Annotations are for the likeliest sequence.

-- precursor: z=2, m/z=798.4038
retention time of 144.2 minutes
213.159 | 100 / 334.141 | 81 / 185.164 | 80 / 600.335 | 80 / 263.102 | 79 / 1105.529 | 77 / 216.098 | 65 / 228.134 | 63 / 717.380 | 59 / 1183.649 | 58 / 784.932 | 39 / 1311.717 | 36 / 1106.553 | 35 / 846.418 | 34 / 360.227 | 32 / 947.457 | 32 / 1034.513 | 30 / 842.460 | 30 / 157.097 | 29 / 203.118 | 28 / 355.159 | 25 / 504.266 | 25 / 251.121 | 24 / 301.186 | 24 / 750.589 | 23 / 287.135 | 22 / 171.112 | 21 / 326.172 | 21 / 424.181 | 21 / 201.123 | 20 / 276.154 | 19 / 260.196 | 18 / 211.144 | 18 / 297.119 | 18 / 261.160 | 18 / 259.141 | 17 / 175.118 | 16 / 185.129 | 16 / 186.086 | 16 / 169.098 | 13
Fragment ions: 213.159 is b2; 185.164 is a2; 1105.529 is y11; 717.380 is y7; 846.418 is y8; 360.227 is b3; 947.457 is y9; 1034.513 is y10; 504.266 is y4; 276.154 is y2
Proposed peptide: IVFMASTEGGVDIEK [99%]
Modified residues: none; Formula: C70H114N16O24S; Calculated mass: 1594.7913 Da; Mass error: +1.1 ppm; Intensity explained: 33%; Bonds covered: 9 of 14; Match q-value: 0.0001; Source protein: Succinate--CoA ligase [ADP-forming] subunit beta (sucC, P53593); Protein's organism: Pseudomonas aeruginosa; Observed mass: 1594.793 Da

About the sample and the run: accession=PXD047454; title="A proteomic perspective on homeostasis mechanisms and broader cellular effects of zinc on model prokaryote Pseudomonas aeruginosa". The sample is from Pseudomonas aeruginosa PAO1. The proteins underwent trypsin digestion. Instrument = Q Exactive.